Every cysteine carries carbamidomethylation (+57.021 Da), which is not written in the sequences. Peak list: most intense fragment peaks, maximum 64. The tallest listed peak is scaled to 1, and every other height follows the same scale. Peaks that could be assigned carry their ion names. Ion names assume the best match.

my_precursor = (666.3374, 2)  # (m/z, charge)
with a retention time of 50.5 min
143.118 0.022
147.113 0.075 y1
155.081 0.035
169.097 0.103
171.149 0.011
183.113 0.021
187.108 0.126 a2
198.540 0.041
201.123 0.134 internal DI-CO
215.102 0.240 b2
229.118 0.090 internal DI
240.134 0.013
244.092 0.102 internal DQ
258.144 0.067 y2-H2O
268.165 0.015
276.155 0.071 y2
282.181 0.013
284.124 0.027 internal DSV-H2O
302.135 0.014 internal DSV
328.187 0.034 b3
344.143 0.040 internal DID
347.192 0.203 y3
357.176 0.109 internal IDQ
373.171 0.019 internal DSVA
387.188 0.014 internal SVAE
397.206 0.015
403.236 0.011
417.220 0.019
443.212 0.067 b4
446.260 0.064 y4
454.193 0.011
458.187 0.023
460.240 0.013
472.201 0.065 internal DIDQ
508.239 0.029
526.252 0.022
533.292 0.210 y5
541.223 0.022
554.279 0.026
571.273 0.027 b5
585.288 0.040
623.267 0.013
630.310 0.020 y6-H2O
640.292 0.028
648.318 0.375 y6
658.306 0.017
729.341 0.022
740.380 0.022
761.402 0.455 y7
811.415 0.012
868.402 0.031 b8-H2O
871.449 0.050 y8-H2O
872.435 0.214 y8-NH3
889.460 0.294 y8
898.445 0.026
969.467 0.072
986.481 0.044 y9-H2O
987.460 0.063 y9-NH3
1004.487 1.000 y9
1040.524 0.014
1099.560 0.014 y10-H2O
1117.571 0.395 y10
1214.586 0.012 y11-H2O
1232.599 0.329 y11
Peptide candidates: {"VDIDQLDSVAEK": "99%"}
Monoisotopic mass: 1330.6616 Da
Error: -1.0 ppm
Share of listed intensity explained: 87%
Bond coverage: 11 of 11
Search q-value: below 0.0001
Observed mass: 1330.660 Da

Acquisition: The sample comes from Schistosoma mansoni. Digestion enzyme: trypsin. Spectra from Q Exactive HF.